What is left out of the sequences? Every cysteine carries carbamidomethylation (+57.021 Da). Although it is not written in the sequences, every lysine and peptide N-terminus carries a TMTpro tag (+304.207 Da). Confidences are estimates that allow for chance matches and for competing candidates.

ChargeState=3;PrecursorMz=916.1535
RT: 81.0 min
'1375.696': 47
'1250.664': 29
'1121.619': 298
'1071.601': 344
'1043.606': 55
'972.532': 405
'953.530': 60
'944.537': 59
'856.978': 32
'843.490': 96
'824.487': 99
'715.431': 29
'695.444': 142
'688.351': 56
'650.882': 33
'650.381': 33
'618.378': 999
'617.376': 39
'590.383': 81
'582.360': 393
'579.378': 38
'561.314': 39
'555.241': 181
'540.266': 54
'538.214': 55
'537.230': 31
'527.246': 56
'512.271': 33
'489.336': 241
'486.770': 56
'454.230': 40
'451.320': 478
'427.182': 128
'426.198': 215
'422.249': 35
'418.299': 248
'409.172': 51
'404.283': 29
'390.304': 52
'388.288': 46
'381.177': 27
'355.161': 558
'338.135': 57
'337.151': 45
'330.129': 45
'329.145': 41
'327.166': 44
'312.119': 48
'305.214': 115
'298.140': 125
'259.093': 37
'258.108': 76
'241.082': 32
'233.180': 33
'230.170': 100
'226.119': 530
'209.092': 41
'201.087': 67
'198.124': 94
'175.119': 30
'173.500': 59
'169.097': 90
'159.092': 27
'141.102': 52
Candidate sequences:
1) LAEPQEVPQEAEPAEELMK [99%]
PTMs: only the fixed ones; Molecular formula: C108[13C]14H198N24[15N]4O40S; Cleavages seen: 14 of 18; Protein match: A-kinase anchor protein 12 (Akap12, Q5QD51); Protein positions: 433-451; Taxon: Rattus norvegicus; Precursor neutral mass: 2745.439 Da; Stretches of unproven order: P8-A11, P13-A14
Explained peaks: [(141.102, "internal-PA-CO"), (169.097, "internal-PA"), (198.124, "internal-PQ-CO"), (201.087, "internal-AE"), (226.119, "internal-PQ"), (241.082, "internal-EE-H2O"), (258.108, "internal-QE"), (259.093, "internal-EE"), (298.140, "internal-AEP"), (305.214, "cleaved tag"), (312.119, "internal-EAE-H2O"), (329.145, "internal-QEA"), (330.129, "internal-EAE"), (337.151, "internal-EPQ-H2O"), (355.161, "internal-EPQ"), (390.304, "a1"), (418.299, "b1"), (426.198, "internal-AEPQ"), (427.182, "internal-EAEP"), (451.320, "y1"), (454.230, "internal-PQEV"), (489.336, "b2"), (540.266, "internal-PAEEL"), (555.241, "internal-PQEAE"), (561.314, "y7^2"), (582.360, "y2"), (590.383, "a3"), (618.378, "b3"), (695.444, "y3"), (715.431, "b4"), (824.487, "y4"), (843.490, "b5"), (944.537, "a6"), (953.530, "y5"), (972.532, "b6"), (1043.606, "a7"), (1071.601, "b7"), (1121.619, "y7"), (1250.664, "y8")]

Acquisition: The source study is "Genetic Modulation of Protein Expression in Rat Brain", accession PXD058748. Species of origin: Rattus norvegicus. Digestion enzyme: trypsin. Mass spectrometer: Orbitrap Fusion. Fragmentation method: HCD.